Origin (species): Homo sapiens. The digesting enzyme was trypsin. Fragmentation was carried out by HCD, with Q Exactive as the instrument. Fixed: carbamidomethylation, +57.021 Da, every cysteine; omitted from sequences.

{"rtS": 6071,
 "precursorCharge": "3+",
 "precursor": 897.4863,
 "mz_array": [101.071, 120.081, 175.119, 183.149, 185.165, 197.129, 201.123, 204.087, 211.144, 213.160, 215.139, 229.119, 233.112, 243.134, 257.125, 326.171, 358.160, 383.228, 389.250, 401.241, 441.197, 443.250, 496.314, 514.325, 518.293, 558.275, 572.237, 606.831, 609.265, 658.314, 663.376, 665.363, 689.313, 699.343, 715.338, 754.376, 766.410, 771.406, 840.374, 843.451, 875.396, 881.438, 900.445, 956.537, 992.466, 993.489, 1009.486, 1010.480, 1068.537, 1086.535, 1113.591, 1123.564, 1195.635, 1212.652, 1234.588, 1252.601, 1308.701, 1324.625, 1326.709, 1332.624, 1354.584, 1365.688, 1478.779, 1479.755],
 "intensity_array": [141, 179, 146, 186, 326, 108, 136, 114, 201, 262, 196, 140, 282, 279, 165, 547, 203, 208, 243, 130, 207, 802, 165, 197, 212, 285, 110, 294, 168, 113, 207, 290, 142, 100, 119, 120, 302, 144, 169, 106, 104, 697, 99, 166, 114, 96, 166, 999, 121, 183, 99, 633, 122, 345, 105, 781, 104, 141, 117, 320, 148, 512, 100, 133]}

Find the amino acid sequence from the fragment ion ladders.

The precursor ion (m/z 897.4863, charge 3+) has a neutral mass of 2689.437 Da.

The y ladder begins at 19.018 (water plus a proton) and is read from the C-terminus:
y1 175.119: +156.101 = R
y3 389.250: +214.131 = a gap that may be L/I + T (this step gives no order)
y4 518.293: +129.043 = E
y5 665.363: +147.070 = F
y6 766.410: +101.047 = T
y7 881.438: +115.028 = D
y8 1010.480: +129.042 = E
y9 1123.564: +113.084 = L/I
y10 1252.601: +129.037 = E
y11 1365.688: +113.087 = L/I
y12 1478.779: +113.091 = L/I
Going from the last y ion to the whole peptide (MH+): 1211.67 = unidentified residues

We read the b series from the N-terminus, starting from a proton (1.007):
b2 213.160: +212.153 = a gap that may be L/I + V (this step gives no order)
b4 401.241: +188.081 = a gap that may be G + M, or S + T (this step gives no order)
b5 514.325: +113.084 = L/I
b 843.451: +329.126 = unidentified residues
b 956.537: +113.086 = L/I
b 1212.652: +256.115 = a mass that would fit Q + Q

These steps get as far as <212.153><188.081>L<329.126>L<256.115>LLELEDTFE<214.131>R, leaving the gaps open. Leu and Ile weigh the same, so both are written L.

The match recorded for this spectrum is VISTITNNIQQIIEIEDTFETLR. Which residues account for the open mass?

VI weighs 212.152, for the gap of 212.153.
ST weighs 188.080, for the gap of 188.081.
TNN weighs 329.134, for the gap of 329.126.
QQ weighs 256.117, for the gap of 256.115.
TL weighs 214.132, for the gap of 214.131.
Peptide mass: 2689.417 Da (calculated).

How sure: 0.99
Fragment matches: {"y(8)": 1010.480, "y(10)": 1252.601, "y(7)": 881.438, "y(9)": 1123.564, "y(11)": 1365.688, "b(11)": 1212.652, "a(2)": 185.165, "y(6)": 766.410, "y(5)": 665.363, "internal IE": 243.134, "b(2)": 213.160, "y(3)": 389.250, "y(4)": 518.293, "b(4)-H2O": 383.228, "internal IED": 358.160, "b(5)": 514.325, "internal TI": 215.139, "Imm-F": 120.081, "b(9)": 956.537, "b(5)-H2O": 496.314, "internal QQ": 257.125, "y(1)": 175.119, "Imm-Q": 101.071, "internal IS": 201.123, "b(4)": 401.241, "b(11)-NH3": 1195.635, "y(8)-H2O": 992.466, "internal TI-H2O": 197.129, "b(8)": 843.451, "y(10)-H2O": 1234.588, "y(12)": 1478.779}